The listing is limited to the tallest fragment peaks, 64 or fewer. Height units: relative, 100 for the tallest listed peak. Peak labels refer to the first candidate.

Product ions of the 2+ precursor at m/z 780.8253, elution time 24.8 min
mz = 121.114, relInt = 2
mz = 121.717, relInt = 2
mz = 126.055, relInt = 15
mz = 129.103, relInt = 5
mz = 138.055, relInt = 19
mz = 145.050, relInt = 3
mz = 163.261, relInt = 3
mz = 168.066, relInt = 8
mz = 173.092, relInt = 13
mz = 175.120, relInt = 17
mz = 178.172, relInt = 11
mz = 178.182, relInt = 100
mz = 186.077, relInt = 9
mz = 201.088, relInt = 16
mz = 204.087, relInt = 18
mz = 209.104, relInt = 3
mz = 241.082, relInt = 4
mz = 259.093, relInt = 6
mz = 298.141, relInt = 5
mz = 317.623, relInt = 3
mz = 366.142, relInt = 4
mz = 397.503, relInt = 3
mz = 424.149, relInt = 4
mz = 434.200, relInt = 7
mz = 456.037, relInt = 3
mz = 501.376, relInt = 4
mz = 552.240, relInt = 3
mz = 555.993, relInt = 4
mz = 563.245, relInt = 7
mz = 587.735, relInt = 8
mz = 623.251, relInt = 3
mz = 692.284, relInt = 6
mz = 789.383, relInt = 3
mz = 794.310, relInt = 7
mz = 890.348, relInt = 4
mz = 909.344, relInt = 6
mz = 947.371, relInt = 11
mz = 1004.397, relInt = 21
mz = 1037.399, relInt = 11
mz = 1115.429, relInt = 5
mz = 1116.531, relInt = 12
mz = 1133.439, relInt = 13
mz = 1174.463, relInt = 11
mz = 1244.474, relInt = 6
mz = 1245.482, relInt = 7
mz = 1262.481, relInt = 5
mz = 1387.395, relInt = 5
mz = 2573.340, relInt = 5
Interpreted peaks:
ion	m/z
y1 +R	175.12
y6	794.31
y7 +D	909.34
y8 +Q	1037.40
y9 +H	1174.46
y9^2	587.74
y10 +A	1245.48
y10^2	623.25
b3-H2O	298.14
Suggested sequence: DSLAHQDTC(cam)ENDR
Assignment confidence: near certain
Other candidates: -
Elemental formula: C59H93N21O27S | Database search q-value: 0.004 | Source protein: Ankyrin-2 (Ank2, Q8C8R3) | Protein positions: 2770-2782 | Organism: Mus musculus | Measured neutral mass: 1559.636 Da | Residues whose order the peaks leave open: D1-L3, T8-D12

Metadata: The peptides come from proteins digested with trypsin. Acquisition details: instrument Orbitrap Fusion Lumos, fragmentation HCD.